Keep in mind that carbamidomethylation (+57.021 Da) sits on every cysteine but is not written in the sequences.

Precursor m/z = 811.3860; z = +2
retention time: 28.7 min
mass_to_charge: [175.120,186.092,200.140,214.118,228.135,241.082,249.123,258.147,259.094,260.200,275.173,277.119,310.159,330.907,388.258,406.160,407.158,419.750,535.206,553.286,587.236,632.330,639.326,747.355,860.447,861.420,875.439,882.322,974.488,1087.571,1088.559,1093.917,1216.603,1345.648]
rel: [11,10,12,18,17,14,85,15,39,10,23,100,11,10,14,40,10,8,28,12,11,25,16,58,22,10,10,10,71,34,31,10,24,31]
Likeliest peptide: FEEEINIDDEIQK, 99%
PTMs: none
Molecular formula: C70H108N16O28
Intensity explained: 77%
Backbone bonds with an ion: 9 of 12
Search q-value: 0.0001
Precursor neutral mass: 1620.757 Da
Order taken from the database: F1-E2, D9-E10, Q12-K13
Annotation: 200.140 internal IN-CO; 228.135 internal IN; 241.082 internal EE-H2O; 249.123 a2; 258.147 y2-NH3; 259.094 internal EE; 275.173 y2; 277.119 b2; 388.258 y3; 406.160 b3; 535.206 b4; 632.330 y5; 747.355 y6; 860.447 y7; 974.488 y8; 1087.571 y9; 1216.603 y10; 1345.648 y11

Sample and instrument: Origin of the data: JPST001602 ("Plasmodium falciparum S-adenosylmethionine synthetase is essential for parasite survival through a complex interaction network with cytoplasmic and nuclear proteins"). Sample conditions: organism: Plasmodium falciparum; strain: NF54; extract: streptavidin pull-down of biotinylated proteins; method: nanoLC-MS/MS Orbitrap Exploris 480 DDA positive mode. Proteins were digested with trypsin. Dissociation method: HCD.